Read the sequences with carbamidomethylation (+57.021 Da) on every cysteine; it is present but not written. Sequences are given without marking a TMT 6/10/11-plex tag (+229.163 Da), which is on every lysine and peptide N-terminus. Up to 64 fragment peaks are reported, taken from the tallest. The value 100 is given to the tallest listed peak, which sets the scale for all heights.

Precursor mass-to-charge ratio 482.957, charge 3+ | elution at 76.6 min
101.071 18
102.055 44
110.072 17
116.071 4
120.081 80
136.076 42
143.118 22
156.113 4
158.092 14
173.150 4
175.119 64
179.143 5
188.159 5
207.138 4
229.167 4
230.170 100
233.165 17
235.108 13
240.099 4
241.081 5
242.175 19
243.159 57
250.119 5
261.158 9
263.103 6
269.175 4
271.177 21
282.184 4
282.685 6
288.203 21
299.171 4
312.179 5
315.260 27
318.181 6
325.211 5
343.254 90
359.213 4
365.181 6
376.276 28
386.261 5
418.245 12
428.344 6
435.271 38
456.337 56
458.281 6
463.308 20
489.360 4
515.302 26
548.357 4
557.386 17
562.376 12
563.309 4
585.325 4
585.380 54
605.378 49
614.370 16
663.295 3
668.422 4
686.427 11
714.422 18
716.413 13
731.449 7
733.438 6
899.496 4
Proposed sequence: LLEEQGIFLR
Conf.: 99%
Molecular formula: C64[13C]4H112N15[15N]O18; Intensity explained: 67%; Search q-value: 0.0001; Source protein: E3 ubiquitin-protein ligase UBR4 (Ubr4, A2AN08); Position in protein: 3240-3249; Taxon: Mus musculus; Measured neutral mass: 1445.849 Da; Residues the ladder does not order: none
Fragment matches: y1 = 175.119 | y2 = 288.203 | y3 = 435.271 | y4 = 548.357 | y5 = 605.378 | y6 = 733.438 | b1 = 343.254 | b2 = 456.337 | b3 = 585.380 | b4 = 714.422 | b6 = 899.496 | y1-NH3 = 158.092 | y2-NH3 = 271.177 | y3-NH3 = 418.245 | y6-NH3 = 716.413 | a1 = 315.260 | a2 = 428.344 | a3 = 557.386 | a4 = 686.427 | internal-IF-CO = 233.165 | internal-IF = 261.158 | internal-QGI = 299.171 | internal-GIF = 318.181 | immonium Q = 101.071 | immonium E = 102.055 | immonium F = 120.081 | whole tag = 230.170

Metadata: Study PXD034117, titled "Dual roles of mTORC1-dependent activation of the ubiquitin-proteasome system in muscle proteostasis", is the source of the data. This sample is of Mus musculus origin. Sample conditions: material: skeletal muscle. Cleaved with trypsin. Acquisition was done on Q Exactive HF.